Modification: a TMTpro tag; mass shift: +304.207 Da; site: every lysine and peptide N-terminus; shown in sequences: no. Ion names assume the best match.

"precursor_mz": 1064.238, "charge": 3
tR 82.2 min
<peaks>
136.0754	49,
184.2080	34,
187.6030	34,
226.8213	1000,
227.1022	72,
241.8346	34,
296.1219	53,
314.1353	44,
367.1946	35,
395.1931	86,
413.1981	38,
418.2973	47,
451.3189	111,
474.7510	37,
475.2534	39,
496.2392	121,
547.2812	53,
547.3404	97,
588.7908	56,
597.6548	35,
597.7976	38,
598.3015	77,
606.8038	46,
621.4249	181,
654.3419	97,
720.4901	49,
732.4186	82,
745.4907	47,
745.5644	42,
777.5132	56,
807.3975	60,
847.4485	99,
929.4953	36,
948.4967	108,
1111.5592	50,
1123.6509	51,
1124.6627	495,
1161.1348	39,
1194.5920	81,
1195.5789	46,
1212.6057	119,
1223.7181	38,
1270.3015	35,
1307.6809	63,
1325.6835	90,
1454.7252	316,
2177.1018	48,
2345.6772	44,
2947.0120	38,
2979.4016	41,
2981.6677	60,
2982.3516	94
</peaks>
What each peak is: 451.3189 y1, 621.4249 y3, 720.4901 y4, 777.5132 y5, 1124.6627 y8, 1223.7181 y9, 418.2973 b1, 547.3404 b2, 732.4186 b4, 847.4485 b5, 948.4967 b6, 1111.5592 b7, 1212.6057 b8, 1325.6835 b9, 1454.7252 b10, 1194.5920 b8-H2O, 1195.5789 b8-NH3, 1307.6809 b9-H2O, 227.1022 internal-EP, 296.1219 internal-PES-H2O, 314.1353 internal-PES, 136.0754 imm Y
Call: IEGQDTYTIEPESVTVPSYGVGLK
P(correct): 99%
Calculated mass: 3189.6942 Da | Bonds covered: 15 of 23 | Measured neutral mass: 3189.692 Da

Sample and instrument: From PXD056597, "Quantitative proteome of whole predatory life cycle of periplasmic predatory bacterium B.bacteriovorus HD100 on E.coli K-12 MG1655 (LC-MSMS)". In terms of species, the sample is from Bdellovibrio bacteriovorus HD100. Sample conditions: strain: HD100 and K-12 MG1655; material: cell pellet; genotype: wild type; medium: Ca/HEPES buffer. Cleaved with trypsin. For these measurements the instrument was Orbitrap Fusion Lumos.